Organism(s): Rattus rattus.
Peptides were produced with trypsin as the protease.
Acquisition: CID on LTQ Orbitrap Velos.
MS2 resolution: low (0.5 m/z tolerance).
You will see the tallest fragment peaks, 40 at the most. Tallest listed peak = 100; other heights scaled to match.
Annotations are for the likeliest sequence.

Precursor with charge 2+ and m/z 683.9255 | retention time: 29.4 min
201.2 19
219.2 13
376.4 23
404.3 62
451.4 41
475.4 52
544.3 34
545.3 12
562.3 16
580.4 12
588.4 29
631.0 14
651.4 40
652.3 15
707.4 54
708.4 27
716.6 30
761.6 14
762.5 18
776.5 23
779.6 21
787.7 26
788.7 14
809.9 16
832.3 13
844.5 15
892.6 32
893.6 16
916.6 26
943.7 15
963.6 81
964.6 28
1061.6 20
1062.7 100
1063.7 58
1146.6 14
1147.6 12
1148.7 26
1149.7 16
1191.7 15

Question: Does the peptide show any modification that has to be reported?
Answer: Yes (an iTRAQ 8-plex tag on the N-terminus and an iTRAQ 8-plex tag on K7).

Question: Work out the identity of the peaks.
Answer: 376.4 a1, 404.3 b1, 451.4 y1, 475.4 b2, 562.3 y2-18, 580.4 y2, 588.4 b3, 651.4 y3, 652.3 y3 iso1, 716.6 b4, 761.6 y4-18, 762.5 y4-17, 779.6 y4, 892.6 y5, 893.6 y5 iso1, 916.6 b6, 963.6 y6, 964.6 y6 iso1

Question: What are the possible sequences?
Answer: [iTRAQ8plex]-VALQAEK[iTRAQ8plex], probability 0.99